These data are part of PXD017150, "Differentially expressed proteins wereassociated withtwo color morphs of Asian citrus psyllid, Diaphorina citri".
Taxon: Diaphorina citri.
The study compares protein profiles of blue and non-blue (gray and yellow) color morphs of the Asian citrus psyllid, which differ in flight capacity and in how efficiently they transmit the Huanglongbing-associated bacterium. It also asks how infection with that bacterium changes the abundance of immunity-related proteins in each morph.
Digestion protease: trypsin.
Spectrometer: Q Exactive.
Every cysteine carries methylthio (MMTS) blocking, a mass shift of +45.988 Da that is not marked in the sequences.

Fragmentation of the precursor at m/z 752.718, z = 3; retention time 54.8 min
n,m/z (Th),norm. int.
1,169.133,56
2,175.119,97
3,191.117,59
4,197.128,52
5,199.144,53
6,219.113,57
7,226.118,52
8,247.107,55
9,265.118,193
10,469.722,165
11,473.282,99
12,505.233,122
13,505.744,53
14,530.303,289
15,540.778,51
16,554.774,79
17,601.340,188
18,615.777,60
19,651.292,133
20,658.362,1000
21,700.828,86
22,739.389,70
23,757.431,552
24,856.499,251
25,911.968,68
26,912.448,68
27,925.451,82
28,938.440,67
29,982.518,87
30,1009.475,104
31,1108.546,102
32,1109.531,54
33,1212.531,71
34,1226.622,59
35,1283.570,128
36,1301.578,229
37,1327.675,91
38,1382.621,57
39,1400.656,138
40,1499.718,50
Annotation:
y1 175.119
y5 473.282
y6 530.303
y7 601.340
y8 658.362
y9 757.431
y10 856.499
y20++ 982.518
b10++ 615.777
b11 1301.578
b11++ 651.292
b12 1400.656
b12++ 700.828
b13 1499.718
b10-H2O 1212.531
b11-H2O 1283.570
a2 265.118
PV-CO internal 169.133
PV internal 197.128
VV internal 199.144
Sequence: EYPVVDHQFDAVVVGAGGAGLR (probable)
Mods: none; Molecular formula: C101H154N28O31; Calculated monoisotopic mass: 2255.1335 Da; Matched intensity: 72%; Backbone bonds with an ion: 10 of 21; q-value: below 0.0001; Species: Diaphorina citri; Observed mass: 2255.132 Da